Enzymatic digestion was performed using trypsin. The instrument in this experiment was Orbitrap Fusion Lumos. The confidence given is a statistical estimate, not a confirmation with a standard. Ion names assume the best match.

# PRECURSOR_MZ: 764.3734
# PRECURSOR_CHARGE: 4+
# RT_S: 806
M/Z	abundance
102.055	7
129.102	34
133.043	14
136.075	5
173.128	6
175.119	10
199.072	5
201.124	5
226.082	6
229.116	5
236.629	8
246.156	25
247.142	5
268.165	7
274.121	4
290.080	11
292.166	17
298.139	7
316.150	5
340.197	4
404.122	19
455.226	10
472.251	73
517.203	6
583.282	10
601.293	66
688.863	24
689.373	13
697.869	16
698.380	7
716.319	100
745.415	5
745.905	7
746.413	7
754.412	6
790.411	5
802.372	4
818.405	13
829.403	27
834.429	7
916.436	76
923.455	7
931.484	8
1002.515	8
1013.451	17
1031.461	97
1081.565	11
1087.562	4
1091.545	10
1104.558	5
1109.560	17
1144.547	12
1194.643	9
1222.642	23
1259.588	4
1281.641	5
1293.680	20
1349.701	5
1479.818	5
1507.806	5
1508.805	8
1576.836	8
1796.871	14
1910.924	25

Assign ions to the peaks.
y1 175.119
y2 246.156
y4 472.251
y4++ 236.629
y5 601.293
y6 716.319
y7 829.403
y8 916.436
y9 1031.461
y10 1144.547
b2 292.166
b7 923.455
b9 1109.560
b10 1222.642
b11 1293.680
b12++ 697.869
b13 1507.806
b13++ 754.412
b14++ 834.429
b15 1796.871
b16 1910.924
y4-NH3 455.226
y5-H2O 583.282
y9-H2O 1013.451
b9-H2O 1091.545
b12-H2O++ 688.863
a9 1081.565
a10 1194.643
a13 1479.818
SL-CO internal 173.128
SL internal 201.124
LD internal 229.116
LC[+57.0215] internal 274.121
C[+57.0215]E internal 290.080
PEA internal 298.139
ESV internal 316.150
PNK internal 340.197
C[+57.0215]EN internal 404.122
LC[+57.0215]EN internal 517.203
imm(E) 102.055
imm(C(cam)) 133.043
imm(Y) 136.075
b13 M+1 1508.805

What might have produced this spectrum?
KYPNKYESVIATLC[+57.0215]ENLDSLDEPEAR
Certainty: near certain

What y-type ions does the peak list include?
y1, y2, y4, y5, y6, y7, y8, y9 and y10.